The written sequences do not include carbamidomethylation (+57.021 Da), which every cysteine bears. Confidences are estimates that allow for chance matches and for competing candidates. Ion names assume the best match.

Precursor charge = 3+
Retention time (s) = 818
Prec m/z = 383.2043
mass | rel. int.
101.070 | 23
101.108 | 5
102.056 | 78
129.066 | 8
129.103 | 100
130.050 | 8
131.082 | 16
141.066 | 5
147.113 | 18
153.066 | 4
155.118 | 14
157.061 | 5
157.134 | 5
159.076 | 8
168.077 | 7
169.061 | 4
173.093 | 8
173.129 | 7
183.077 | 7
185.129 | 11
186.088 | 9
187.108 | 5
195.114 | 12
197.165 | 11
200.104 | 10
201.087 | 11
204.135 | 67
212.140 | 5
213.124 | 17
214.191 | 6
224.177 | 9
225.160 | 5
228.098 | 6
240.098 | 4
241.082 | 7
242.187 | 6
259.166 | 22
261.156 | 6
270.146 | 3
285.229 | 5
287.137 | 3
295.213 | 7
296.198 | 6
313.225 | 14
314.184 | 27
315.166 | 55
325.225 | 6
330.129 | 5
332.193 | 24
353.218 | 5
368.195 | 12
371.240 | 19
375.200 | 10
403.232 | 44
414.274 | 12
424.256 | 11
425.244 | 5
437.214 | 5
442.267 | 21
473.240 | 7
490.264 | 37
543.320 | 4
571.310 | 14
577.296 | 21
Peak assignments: y1-H2O 129.103 | imm(E) 102.056 | y2 204.135 | y3-NH3 315.166 | y4 403.232 | y5 490.264 | y3-H2O 314.184 | y3 332.193 | imm(Q) 101.070 | b4 442.267 | y6 577.296 | y1 147.113 | b4-NH3 2+ 213.124 | int(SA-CO) 131.082 | b3 313.225 | b5 571.310 | a4 414.274 | b4-H2O 424.256 | int(LA) 185.129 | int(AE) 201.087 | int(AQ) 200.104 | b2-H2O 224.177 | int(QG) 186.088 | int(AE-CO) 173.093 | int(SA) 159.076 | b3-H2O 295.213 | int(AE-H2O) 183.077 | y5-NH3 473.240 | a2 214.191 | b2 242.187 | b3-NH3 296.198 | b4-NH3 425.244 | int(AEE) 330.129 | a1 101.108 | int(SA-H2O) 141.066 | int(LA-CO) 157.134 | a3 285.229 | y2-NH3 187.108 | b2-NH3 225.160 | int(SAQ) 287.137
Best hit: KLAEESSAQGK
How sure: 80%
Close rivals: KLAEESGTQGK - 15%
The evidence is split between these peptides.
Neutral mass: 1146.591 Da

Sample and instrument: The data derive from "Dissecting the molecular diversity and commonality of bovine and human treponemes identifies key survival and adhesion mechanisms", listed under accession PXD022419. Proteins were digested with trypsin. Which instrument? Q Exactive.